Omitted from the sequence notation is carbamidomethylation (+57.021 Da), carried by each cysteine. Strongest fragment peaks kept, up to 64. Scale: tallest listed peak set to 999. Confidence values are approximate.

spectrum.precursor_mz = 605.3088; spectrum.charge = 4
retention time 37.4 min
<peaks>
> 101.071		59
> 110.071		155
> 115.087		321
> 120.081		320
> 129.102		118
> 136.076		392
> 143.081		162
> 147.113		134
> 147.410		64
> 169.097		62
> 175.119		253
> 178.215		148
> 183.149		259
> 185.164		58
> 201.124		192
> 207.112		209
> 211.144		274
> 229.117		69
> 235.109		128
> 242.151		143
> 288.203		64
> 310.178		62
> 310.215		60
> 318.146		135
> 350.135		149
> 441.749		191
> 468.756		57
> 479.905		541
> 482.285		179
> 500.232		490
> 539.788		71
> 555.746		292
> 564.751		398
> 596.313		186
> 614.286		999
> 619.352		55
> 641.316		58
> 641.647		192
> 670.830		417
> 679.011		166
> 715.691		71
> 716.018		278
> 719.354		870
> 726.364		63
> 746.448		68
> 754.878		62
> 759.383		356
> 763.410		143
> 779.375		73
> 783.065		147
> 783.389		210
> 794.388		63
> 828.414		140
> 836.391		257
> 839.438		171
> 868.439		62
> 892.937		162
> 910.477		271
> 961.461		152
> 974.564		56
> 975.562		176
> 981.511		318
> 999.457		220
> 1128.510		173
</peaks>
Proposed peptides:
1. AAIQLHEFAPLVEYGCHGHLR: 99%
PTMs: only the fixed ones
Molecular formula: C109H164N32O29S
Share of listed intensity explained: 80%
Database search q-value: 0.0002
Order not fixed by the main ion series: I3-Q4, G18-H19
Annotated peaks:
<peaks>
> 101.071		59 "immonium Q"
> 110.071		155 "immonium H"
> 115.087		321 "a2"
> 120.081		320 "immonium F"
> 129.102		118 "unassigned"
> 136.076		392 "immonium Y"
> 143.081		162 "b2"
> 147.113		134 "unassigned"
> 147.410		64 "unassigned"
> 169.097		62 "int. AP"
> 175.119		253 "y1"
> 178.215		148 "unassigned"
> 183.149		259 "int. PL-CO"
> 185.164		58 "unassigned"
> 201.124		192 "int. VE-CO"
> 207.112		209 "unassigned"
> 211.144		274 "int. PL"
> 229.117		69 "int. VE"
> 235.109		128 "unassigned"
> 242.151		143 "int. IQ"
> 288.203		64 "y2"
> 310.178		62 "y5^2"
> 310.215		60 "int. PLV"
> 318.146		135 "unassigned"
> 350.135		149 "int. EYG"
> 441.749		191 "unassigned"
> 468.756		57 "unassigned"
> 479.905		541 "y12^3"
> 482.285		179 "y4"
> 500.232		490 "y8^2"
> 539.788		71 "b10^2"
> 555.746		292 "y9-H2O^2"
> 564.751		398 "y9^2"
> 596.313		186 "unassigned"
> 614.286		999 "y10^2"
> 619.352		55 "y5"
> 641.316		58 "y16^3"
> 641.647		192 "unassigned"
> 670.830		417 "y11^2"
> 679.011		166 "y17^3"
> 715.691		71 "unassigned"
> 716.018		278 "unassigned"
> 719.354		870 "y12^2"
> 726.364		63 "unassigned"
> 746.448		68 "unassigned"
> 754.878		62 "y13^2"
> 759.383		356 "y19^3"
> 763.410		143 "b7"
> 779.375		73 "y6"
> 783.065		147 "y20^3"
> 783.389		210 "b14-NH3^2"
> 794.388		63 "unassigned"
> 828.414		140 "y14^2"
> 836.391		257 "y7"
> 839.438		171 "unassigned"
> 868.439		62 "unassigned"
> 892.937		162 "y15^2"
> 910.477		271 "b8"
> 961.461		152 "y16^2"
> 974.564		56 "unassigned"
> 975.562		176 "unassigned"
> 981.511		318 "b9"
> 999.457		220 "y8"
> 1128.510		173 "y9"
</peaks>

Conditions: Recorded for this sample: run type: standard; material: synthetic tryptic peptide pool. These are HCD spectra acquired on Orbitrap Fusion ETD. The peptides are synthetic standards.